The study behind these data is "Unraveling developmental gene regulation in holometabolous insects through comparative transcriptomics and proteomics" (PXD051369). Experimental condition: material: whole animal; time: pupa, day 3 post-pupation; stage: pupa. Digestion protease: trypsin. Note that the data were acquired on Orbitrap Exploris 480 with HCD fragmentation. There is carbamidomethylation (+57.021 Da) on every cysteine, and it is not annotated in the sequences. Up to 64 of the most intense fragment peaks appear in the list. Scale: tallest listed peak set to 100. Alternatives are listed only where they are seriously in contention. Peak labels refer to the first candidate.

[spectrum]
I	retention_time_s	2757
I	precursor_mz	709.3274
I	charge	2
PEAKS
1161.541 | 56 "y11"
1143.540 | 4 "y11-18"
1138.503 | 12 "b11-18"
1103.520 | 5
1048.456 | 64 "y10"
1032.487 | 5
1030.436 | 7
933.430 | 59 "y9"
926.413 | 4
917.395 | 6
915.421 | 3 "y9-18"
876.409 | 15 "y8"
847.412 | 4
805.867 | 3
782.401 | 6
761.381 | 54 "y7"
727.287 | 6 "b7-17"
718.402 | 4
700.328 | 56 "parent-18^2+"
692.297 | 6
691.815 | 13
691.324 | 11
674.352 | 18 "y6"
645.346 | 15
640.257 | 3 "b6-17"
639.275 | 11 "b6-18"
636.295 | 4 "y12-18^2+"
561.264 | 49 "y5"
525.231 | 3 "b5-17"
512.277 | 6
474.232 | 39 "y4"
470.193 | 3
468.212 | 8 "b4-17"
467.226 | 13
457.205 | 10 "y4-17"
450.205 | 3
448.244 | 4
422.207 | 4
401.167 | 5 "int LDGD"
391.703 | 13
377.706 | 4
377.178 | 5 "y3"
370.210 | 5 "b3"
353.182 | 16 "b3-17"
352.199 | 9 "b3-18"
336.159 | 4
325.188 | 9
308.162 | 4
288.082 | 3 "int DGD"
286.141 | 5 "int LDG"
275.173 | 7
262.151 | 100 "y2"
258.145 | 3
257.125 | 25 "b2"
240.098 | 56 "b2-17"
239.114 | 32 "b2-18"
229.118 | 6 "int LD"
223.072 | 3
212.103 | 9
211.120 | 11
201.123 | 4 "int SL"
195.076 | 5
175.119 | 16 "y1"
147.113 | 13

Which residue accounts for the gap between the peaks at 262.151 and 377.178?
Measured gap 115.027 versus residue mass 115.027: a match to aspartate (D).

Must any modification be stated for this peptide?
No.

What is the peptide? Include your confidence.
QQLDGDSLSPDSR
P(correct): 90%